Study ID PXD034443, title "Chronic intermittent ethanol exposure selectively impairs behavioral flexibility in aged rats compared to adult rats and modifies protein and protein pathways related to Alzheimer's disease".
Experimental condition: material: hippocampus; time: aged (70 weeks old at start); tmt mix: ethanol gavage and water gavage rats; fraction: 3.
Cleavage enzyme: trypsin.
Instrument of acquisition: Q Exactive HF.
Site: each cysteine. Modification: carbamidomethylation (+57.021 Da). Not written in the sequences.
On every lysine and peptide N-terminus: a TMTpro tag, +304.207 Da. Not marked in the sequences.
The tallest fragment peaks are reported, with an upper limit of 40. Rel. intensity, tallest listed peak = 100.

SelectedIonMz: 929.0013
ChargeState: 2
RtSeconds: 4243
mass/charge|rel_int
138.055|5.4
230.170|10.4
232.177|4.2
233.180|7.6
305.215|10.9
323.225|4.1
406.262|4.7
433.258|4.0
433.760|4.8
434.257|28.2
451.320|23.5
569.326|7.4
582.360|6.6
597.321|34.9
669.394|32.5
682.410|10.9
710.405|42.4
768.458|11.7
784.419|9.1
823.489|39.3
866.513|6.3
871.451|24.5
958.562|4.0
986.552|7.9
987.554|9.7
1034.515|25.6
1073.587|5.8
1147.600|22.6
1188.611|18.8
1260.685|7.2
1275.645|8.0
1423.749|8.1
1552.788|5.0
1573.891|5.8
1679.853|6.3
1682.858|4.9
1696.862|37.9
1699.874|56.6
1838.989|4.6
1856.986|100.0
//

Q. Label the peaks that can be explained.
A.
305.215 intact tag
406.262 a1
434.257 b1
451.320 y1
569.326 a2
582.360 y2
597.321 b2
669.394 y3
682.410 a3
710.405 b3
784.419 y4
823.489 b4
871.451 y5
958.562 a5
986.552 b5
987.554 b5 isotope
1034.515 y6
1073.587 b6
1147.600 y7
1188.611 b7
1260.685 y8
1275.645 b8
1423.749 y9
1856.986 p

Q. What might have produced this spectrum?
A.
1) EYILYSDSMK (confident)